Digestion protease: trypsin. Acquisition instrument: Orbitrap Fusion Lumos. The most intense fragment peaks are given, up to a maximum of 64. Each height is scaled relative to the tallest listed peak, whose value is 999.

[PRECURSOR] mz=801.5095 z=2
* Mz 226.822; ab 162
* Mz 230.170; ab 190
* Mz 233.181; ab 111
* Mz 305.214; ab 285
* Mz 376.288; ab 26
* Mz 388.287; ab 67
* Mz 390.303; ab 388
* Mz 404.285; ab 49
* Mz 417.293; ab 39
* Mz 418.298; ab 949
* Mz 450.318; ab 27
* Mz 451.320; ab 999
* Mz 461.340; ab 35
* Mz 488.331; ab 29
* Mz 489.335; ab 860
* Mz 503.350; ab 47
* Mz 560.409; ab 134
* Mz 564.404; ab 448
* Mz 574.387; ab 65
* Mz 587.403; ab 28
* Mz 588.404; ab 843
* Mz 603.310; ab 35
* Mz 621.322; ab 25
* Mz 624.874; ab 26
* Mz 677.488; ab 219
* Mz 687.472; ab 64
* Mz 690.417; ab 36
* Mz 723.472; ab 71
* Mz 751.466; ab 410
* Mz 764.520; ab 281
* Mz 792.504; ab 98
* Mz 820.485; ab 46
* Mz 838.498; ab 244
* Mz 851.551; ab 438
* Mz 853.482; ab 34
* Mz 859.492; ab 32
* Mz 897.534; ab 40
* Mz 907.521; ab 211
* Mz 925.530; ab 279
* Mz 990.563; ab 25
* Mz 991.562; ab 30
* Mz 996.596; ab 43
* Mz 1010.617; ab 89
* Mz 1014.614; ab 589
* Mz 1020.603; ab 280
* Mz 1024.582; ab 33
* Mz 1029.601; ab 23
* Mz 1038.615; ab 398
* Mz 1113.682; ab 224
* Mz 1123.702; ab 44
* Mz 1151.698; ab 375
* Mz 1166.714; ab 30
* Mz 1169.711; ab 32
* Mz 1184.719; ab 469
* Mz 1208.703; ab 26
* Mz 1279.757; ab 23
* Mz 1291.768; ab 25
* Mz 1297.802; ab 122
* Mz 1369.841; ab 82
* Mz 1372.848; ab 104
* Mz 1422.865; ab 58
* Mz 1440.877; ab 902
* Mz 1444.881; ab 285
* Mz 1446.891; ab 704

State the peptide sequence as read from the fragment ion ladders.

Precursor m/z 801.5095 at 2+ works out to 1601.004 Da neutral mass.

Reading the y ions from the C-terminus, with water plus a proton (19.018) as the start:
y1 451.320: +432.302 = K(+304.21)
y2 564.404: +113.084 = L/I
y3 677.488: +113.084 = L/I
y4 764.520: +87.032 = S
y5 851.551: +87.031 = S
y6 1014.614: +163.063 = Y
y7 1113.682: +99.068 = V
y8 1184.719: +71.037 = A
From the last y ion up to MH+: 417.29 = L/I with the terminal +304.21

Reading from the N-terminal end, the b series starts at a proton (1.007):
b1 418.298: +417.291 = L/I with the terminal +304.21
b2 489.335: +71.037 = A
b3 588.404: +99.069 = V
b4 751.466: +163.062 = Y
b5 838.498: +87.032 = S
b6 925.530: +87.032 = S
b7 1038.615: +113.085 = L/I
b8 1151.698: +113.083 = L/I
Whole peptide (MH+, less water) minus the last b ion: 432.30 = K(+304.21)

The match is [+304.2071]-IAVYSSLIK[+304.2071] (calculated mass 1601.005 Da). The ladders do not distinguish L from I.

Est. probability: 0.99
Peak labels:
305.214 cleaved tag
390.303 a(1)
418.298 b(1)
451.320 y(1)
461.340 a(2)
489.335 b(2)
560.409 a(3)
564.404 y(2)
588.404 b(3)
677.488 y(3)
723.472 a(4)
751.466 b(4)
764.520 y(4)
792.504 prec-H2O(2+)
820.485 b(5)-H2O
838.498 b(5)
851.551 y(5)
897.534 a(6)
907.521 b(6)-H2O
925.530 b(6)
996.596 y(6)-H2O
1010.617 a(7)
1014.614 y(6)
1020.603 b(7)-H2O
1038.615 b(7)
1113.682 y(7)
1123.702 a(8)
1151.698 b(8)
1166.714 y(8)-H2O
1184.719 y(8)